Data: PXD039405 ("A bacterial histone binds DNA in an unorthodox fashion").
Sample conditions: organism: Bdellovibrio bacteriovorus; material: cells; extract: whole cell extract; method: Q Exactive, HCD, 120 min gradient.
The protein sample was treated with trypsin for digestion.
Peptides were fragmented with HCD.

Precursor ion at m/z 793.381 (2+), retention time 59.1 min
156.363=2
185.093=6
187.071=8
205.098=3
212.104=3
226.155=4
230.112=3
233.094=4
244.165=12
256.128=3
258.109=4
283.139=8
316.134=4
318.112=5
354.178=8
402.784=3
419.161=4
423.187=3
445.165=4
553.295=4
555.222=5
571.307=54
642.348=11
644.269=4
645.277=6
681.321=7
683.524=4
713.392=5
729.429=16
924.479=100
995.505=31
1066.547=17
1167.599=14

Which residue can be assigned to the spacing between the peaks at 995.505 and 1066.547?
The separation is 71.042, consistent with alanine (A) at residue mass 71.037.

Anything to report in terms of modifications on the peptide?
No, nothing to report.

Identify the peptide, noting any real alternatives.
GEMTTAAPNAAPETPK
Estimated probability: 99%

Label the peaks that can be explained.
[(187.071, "b(2)"), (205.098, "internal-MT-CO"), (212.104, "internal-PN"), (226.155, "y(2)-H2O"), (233.094, "internal-MT"), (244.165, "y(2)"), (283.139, "internal-APN"), (318.112, "b(3)"), (354.178, "internal-AAPN"), (419.161, "b(4)"), (553.295, "y(5)-H2O"), (571.307, "y(5)"), (642.348, "y(6)"), (644.269, "b(7)-H2O"), (713.392, "y(7)"), (924.479, "y(9)"), (995.505, "y(10)"), (1066.547, "y(11)"), (1167.599, "y(12)")]

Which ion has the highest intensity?
m/z 924.479 = y(9); the last 9 residues (PNAAPETPK), charge 1+.

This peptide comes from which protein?
FecR protein domain-containing protein (B9G79_06095, A0A1Z3N6U7, Bdellovibrio bacteriovorus), residues 179 to 194.

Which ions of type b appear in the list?
b2, b3 and b4.

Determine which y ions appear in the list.
y2, y5, y6, y7, y9, y10, y11 and y12.